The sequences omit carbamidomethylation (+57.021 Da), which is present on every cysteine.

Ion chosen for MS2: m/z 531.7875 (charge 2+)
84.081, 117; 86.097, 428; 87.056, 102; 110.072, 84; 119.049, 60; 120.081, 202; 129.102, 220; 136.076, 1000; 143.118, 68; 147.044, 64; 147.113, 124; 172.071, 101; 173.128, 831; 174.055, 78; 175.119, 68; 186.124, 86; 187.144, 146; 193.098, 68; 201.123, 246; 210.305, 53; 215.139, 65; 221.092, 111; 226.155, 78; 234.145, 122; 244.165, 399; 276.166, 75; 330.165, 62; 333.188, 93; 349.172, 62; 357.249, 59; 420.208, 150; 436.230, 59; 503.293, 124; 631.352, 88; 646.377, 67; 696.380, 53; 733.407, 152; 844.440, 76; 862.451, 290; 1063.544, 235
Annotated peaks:
* 147.113 = y1
* 234.145 = y2
* 349.172 = y3
* 420.208 = y4
* 646.377 = y6
* 733.407 = y7
* 862.451 = y8
* 201.123 = b2
* 330.165 = b3
* 129.102 = y1-H2O
* 844.440 = y8-H2O
* 173.128 = a2
* 84.081 = imm(K-NH3)
* 86.097 = imm(L/I)
Peptide matches:
#1 SIESIIADSK (prob. 0.99)
PTMs: none
Error: -0.0 ppm
Intensity explained: 45%
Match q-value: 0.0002
Organism: Candidatus Nitrosocaldus
Precursor neutral mass: 1061.560 Da

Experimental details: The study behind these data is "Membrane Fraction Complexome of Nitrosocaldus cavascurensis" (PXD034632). Derived from Candidatus Nitrosocaldus cavascurensis. Enzyme: trypsin. Instrument for these spectra: Q Exactive HF. Processing: isotope clusters collapsed and converted to charge 1; other peaks left as measured.